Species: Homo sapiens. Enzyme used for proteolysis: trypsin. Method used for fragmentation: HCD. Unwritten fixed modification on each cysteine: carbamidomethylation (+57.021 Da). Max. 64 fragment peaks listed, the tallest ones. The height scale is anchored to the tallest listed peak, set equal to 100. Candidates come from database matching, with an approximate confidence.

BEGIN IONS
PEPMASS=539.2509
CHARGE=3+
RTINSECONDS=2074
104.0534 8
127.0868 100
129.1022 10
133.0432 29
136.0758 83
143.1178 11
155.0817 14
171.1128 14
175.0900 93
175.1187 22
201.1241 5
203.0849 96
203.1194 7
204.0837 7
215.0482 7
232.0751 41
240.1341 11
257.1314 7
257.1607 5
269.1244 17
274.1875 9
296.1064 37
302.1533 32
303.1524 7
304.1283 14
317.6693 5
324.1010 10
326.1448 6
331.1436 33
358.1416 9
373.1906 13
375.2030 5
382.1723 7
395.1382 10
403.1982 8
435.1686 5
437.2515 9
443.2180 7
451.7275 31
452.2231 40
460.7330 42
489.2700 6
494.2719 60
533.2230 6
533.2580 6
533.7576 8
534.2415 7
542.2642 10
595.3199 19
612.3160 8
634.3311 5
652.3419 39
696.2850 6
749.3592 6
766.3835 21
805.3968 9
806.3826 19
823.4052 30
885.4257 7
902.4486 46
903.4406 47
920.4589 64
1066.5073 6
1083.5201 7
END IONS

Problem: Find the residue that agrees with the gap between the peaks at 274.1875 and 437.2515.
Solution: Peak-to-peak difference 163.0640; matches tyrosine (Y), residue mass 163.0633.

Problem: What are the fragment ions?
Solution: imm(M) 104.0534 | int. PG-CO 127.0868 | imm(C(cam)) 133.0432 | imm(Y) 136.0758 | int. VA-CO 143.1178 | int. PG 155.0817 | int. VA 171.1128 | a2 175.0900 | y1 175.1187 | b2 203.0849 | int. AC 232.0751 | y2-NH3 257.1607 | int. PGN 269.1244 | y2 274.1875 | int. CY-CO 296.1064 | b3 302.1533 | y6-H2O++ 317.6693 | int. CY 324.1010 | int. PGNG 326.1448 | int. VAC 331.1436 | b4 373.1906 | int. ACY 395.1382 | y8-H2O++ 403.1982 | y3 437.2515 | y9-H2O++ 451.7275 | y9-NH3++ 452.2231 | y9++ 460.7330 | y4 494.2719 | b5 533.2230 | y10-H2O++ 533.2580 | y10-H2O++ iso1 533.7576 | y10++ 542.2642 | y5 595.3199 | y6-H2O 634.3311 | y6 652.3419 | b6 696.2850 | y7-NH3 749.3592 | y7 766.3835 | y8-H2O 805.3968 | y8-NH3 806.3826 | y8 823.4052 | y9-H2O 902.4486 | y9-NH3 903.4406 | y9 920.4589 | y10 1083.5201

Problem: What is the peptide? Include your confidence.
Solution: AMVACYPGNGTGYVR [firm, 99%]

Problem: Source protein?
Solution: Egl nine homolog 1 (EGLN1, Q9GZT9), residues 298 to 312 (shared; other genes: 1).

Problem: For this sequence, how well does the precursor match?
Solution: The deviation from the calculated m/z of 539.2500 is +1.6 ppm.